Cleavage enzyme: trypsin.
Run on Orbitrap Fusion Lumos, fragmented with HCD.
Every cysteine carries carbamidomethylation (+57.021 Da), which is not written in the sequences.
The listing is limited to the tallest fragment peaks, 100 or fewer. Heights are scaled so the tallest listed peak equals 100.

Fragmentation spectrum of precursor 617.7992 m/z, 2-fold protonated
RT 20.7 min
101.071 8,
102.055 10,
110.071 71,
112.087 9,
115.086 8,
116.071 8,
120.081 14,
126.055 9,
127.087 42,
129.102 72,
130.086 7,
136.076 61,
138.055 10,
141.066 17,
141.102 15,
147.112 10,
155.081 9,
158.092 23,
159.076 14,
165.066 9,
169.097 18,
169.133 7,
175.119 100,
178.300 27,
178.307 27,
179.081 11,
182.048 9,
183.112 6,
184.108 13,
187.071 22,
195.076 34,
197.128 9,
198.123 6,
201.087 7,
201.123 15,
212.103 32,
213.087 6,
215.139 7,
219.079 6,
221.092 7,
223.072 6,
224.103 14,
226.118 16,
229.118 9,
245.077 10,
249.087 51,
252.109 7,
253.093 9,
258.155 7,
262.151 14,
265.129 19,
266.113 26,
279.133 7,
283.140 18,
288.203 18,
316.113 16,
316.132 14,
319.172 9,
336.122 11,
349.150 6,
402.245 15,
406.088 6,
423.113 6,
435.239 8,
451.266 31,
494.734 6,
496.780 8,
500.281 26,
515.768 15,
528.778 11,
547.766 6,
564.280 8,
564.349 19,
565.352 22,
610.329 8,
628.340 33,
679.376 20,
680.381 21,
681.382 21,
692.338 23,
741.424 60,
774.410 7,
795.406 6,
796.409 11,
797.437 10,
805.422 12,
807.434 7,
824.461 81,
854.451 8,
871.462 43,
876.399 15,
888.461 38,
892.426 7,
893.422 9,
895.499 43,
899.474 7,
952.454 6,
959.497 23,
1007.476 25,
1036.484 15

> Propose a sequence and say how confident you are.
  NPAM(+15.99)LQELM(+15.99)R, 0.99

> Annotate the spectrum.
101.071 imm. Q; 102.055 imm. E; 112.087 imm. R-NH3; 158.092 y(1)-NH3; 175.119 y(1); 184.108 a(2); 195.076 b(2)-NH3; 212.103 b(2); 258.155 y(2)-CH4SO; 265.129 b(3)-H2O; 266.113 b(3)-NH3; 283.140 b(3); 435.239 y(3); 500.281 y(4)-CH4SO; 564.280 y(4); 628.340 y(5)-CH4SO; 692.338 y(5); 741.424 y(6)-CH4SO; 805.422 y(6); 888.461 y(7)-CH4SO; 952.454 y(7); 959.497 y(8)-CH4SO

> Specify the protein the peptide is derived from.
Ubiquilin-4 (O3P69_010075, A0AAW0SPY6), residues 221 to 230.